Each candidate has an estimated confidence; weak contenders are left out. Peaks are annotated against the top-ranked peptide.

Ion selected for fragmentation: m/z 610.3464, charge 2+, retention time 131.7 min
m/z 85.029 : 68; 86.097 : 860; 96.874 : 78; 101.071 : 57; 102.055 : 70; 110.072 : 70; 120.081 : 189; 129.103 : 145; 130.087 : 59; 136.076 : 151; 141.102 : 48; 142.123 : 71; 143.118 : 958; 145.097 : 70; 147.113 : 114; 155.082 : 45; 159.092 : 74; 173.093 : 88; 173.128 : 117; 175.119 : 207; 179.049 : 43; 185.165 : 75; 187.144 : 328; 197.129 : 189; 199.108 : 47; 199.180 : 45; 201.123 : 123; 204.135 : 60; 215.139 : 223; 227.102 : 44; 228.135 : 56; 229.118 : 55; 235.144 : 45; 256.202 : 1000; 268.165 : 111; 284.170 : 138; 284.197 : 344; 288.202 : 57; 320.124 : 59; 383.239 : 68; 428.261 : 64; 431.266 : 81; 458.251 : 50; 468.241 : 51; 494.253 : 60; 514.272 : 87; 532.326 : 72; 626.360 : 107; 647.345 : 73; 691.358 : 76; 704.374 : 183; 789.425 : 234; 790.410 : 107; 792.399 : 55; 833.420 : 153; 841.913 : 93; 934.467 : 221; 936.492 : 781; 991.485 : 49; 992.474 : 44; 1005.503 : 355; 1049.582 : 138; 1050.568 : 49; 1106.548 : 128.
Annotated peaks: y1 +K at 147.113, y2 +H at 284.170, y3 +V at 383.239, y6 +SGV at 626.360, y7 +Y at 789.425, y8 +F at 936.492, y9 +L at 1049.582, b2 +(+57.02)-IL at 284.197, b3 +F at 431.266, y1-18 at 129.103, y1-17 at 130.087, a1 at 143.118, a2 at 256.202, immonium L/I at 86.097, immonium H at 110.072, immonium F at 120.081, immonium Y at 136.076
First choice: (+57.02)-ILFYSGVVHK - 0.80; something unlisted - 0.20
Observed mass: 1218.678 Da

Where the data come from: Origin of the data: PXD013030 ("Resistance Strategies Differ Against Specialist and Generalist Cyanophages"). Experimental condition: organism: Synechococcus; treatment: cyanophage infection. Protein cleavage by trypsin. Recorded with HCD fragmentation (instrument: Q Exactive).